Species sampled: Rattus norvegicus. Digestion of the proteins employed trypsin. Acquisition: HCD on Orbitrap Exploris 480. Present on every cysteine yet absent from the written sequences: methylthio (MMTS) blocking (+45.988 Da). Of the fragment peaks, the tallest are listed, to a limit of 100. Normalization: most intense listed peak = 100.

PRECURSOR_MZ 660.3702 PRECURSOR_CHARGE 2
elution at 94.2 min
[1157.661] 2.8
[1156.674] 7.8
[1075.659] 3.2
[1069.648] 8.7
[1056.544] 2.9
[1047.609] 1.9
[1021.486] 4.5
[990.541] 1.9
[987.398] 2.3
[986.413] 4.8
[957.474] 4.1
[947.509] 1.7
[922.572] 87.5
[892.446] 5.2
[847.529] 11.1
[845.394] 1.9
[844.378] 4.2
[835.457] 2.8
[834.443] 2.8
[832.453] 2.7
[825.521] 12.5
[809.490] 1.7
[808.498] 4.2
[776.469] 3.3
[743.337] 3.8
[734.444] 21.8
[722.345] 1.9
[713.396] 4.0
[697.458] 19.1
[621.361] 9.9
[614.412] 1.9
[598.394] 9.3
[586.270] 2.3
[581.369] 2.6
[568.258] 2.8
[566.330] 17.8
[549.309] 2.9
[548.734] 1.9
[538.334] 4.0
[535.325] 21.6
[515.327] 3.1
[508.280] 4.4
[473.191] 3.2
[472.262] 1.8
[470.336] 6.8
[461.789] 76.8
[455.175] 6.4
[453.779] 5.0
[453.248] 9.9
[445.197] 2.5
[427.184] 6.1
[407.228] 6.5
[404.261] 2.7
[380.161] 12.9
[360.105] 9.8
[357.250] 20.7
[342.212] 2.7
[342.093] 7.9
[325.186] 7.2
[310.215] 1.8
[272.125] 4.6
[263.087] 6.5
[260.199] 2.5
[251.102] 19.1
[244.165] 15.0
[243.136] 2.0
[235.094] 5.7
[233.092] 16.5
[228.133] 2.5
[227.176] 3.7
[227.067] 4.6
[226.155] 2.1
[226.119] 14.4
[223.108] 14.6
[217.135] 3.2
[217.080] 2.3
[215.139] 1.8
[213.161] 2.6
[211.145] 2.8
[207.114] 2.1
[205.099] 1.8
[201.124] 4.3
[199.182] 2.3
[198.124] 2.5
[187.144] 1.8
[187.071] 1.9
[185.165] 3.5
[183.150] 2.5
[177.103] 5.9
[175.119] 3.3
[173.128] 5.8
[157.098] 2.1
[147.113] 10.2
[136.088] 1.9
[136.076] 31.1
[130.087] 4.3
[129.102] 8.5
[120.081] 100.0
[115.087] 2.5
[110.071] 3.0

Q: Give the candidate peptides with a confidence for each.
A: YSFPQVQLPLK
Reliability: very high, 99%

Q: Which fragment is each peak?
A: 120.081 Imm-F, 129.102 y1-H2O, 130.087 y1-NH3, 136.076 Imm-Y, 147.113 y1, 183.150 int LP-CO, 198.124 int PQ-CO, 211.145 int LP, 223.108 a2, 226.119 int PQ, 228.133 int QV, 233.092 b2-H2O, 251.102 b2, 260.199 y2, 325.186 int PQV, 357.250 y3, 380.161 b3-H2O, 453.248 int PQVQ, 461.789 y8^2, 470.336 y4, 535.325 y9^2, 566.330 int PQVQL, 581.369 y5-NH3, 598.394 y5, 697.458 y6, 722.345 b6, 808.498 y7-NH3, 825.521 y7, 922.572 y8, 1069.648 y9, 1156.674 y10